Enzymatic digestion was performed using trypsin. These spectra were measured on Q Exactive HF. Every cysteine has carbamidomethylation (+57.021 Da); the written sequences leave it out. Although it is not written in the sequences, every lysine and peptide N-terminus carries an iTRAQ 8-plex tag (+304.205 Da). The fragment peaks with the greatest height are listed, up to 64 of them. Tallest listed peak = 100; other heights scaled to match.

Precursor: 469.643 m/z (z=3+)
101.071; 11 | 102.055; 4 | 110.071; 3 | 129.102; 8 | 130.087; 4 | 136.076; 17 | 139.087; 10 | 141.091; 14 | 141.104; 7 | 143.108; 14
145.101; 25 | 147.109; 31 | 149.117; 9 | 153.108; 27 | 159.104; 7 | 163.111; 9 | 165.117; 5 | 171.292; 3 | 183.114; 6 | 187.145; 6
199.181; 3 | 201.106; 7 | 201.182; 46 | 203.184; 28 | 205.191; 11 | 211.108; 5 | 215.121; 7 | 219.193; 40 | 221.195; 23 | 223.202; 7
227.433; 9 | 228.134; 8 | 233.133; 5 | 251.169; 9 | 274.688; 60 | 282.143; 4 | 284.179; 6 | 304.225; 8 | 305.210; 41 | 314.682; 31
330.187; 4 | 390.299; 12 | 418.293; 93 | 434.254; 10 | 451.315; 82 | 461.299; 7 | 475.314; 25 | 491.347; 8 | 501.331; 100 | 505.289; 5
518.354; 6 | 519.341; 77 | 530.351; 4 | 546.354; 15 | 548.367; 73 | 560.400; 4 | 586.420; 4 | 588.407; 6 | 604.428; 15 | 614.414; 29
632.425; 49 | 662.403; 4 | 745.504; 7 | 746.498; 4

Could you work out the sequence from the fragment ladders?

The 3+ precursor ion, m/z 469.643, has neutral mass 1405.907 Da.

The y series is read from the C-terminus and starts from water plus a proton (19.018):
y1 451.315: +432.297 = K(+304.21)
y2 548.367: +97.052 = P
y3 662.403: +114.036 = N
Intact peptide (MH+) less the final y ion: 744.51 = an unassigned stretch

Take a proton (1.007) as the start and read the b series from the N-terminus:
b1 418.293: +417.286 = L/I with the terminal +304.21
b2 519.341: +101.048 = T
b3 632.425: +113.084 = L/I
b4 745.504: +113.079 = L/I
Going from the last b ion to the whole peptide (MH+ minus water): 643.40 = an unassigned stretch

The match is LTLLNPK (calculated mass 1405.912 Da). The mass differences alone cannot distinguish L from I.

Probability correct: 98%
Peaks accounted for: 228.134 internal LN | 274.688 y2++ | 305.210 intact tag | 390.299 a1 | 418.293 b1 | 451.315 y1 | 491.347 a2 | 501.331 b2-H2O | 519.341 b2 | 548.367 y2 | 604.428 a3 | 614.414 b3-H2O | 632.425 b3 | 662.403 y3 | 745.504 b4